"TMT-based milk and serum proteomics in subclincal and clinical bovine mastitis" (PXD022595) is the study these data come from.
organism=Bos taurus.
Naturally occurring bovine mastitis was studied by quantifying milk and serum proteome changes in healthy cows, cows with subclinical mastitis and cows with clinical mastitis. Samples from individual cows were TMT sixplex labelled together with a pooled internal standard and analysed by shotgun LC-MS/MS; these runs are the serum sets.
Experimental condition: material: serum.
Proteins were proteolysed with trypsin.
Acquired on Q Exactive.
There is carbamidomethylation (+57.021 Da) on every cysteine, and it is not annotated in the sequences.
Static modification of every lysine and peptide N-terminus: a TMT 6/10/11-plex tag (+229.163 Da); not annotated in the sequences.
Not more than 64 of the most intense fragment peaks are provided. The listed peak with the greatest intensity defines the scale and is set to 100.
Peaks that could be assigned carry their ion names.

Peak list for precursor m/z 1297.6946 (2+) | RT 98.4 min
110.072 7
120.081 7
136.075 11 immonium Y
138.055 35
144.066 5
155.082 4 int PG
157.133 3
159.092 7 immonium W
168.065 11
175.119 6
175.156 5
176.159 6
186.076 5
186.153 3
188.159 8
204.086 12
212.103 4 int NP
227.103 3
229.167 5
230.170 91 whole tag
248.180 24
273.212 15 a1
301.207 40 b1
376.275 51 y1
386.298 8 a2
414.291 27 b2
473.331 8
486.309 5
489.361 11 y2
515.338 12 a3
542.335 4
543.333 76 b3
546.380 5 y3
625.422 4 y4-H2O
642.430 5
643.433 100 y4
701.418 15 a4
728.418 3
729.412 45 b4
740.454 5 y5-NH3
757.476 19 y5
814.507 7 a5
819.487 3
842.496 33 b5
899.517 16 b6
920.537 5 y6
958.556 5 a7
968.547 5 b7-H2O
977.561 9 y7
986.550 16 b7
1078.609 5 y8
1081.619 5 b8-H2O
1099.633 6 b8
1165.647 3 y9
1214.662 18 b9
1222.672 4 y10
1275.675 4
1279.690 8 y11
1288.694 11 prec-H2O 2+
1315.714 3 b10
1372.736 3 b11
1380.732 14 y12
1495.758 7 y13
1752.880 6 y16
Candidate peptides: {"ALEWLGSIDTGGSTGYNPGLK": "99%"}
PTMs: only the fixed ones; Backbone bonds with an ion: 20 of 20; Residues whose order the peaks leave open: none